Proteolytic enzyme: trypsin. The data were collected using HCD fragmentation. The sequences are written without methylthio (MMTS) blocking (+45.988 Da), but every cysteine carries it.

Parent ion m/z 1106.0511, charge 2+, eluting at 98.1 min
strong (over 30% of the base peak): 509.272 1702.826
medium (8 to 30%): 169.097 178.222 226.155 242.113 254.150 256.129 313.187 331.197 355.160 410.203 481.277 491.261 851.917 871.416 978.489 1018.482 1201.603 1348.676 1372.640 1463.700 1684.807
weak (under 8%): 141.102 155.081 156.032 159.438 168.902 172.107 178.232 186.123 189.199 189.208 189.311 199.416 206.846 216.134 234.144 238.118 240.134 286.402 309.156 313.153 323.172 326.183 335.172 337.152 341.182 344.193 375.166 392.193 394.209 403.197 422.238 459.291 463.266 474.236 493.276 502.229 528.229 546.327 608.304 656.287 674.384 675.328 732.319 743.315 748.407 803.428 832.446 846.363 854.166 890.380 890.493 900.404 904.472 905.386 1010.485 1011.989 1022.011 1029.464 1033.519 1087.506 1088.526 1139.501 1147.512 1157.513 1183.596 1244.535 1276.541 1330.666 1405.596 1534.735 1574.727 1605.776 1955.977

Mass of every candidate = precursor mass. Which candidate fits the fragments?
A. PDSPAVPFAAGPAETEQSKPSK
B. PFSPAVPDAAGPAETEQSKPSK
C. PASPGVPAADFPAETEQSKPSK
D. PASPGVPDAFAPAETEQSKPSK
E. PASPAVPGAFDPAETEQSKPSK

Best fit: C

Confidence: confident, 99%
Labelled peaks:
1702.826,y16
509.272,b6
1201.603,y11
481.277,a6
1348.676,y12
256.129,b3
331.197,y3
851.917,y16^2+
410.203,b5
254.150,internal PGV
313.187,y3-H2O
978.489,y19^2+
169.097,b2
1463.700,y13
226.155,internal KP
355.160,internal PAAD
491.261,b6-H2O
1684.807,y16-H2O
242.113,internal SPG
904.472,y8
341.182,internal SPGV
155.081,internal PG
502.229,internal PAADF
1534.735,y14
1605.776,y15
392.193,b5-H2O
216.134,y2-H2O
1955.977,y19
238.118,b3-H2O
240.134,internal PAA
422.238,internal PGVPA
234.144,y2
674.384,y6
546.327,y5
1183.596,y11-H2O
656.287,internal PAETEQ
493.276,internal PGVPAA
1010.485,b11
141.102,a2
1022.011,y20^2+
803.428,y7
748.407,b9
1330.666,y12-H2O
1033.519,y9
313.153,internal ASPG
528.229,internal PAETE
459.291,y4
344.193,internal QSK
326.183,internal QSK-H2O
335.172,b4-H2O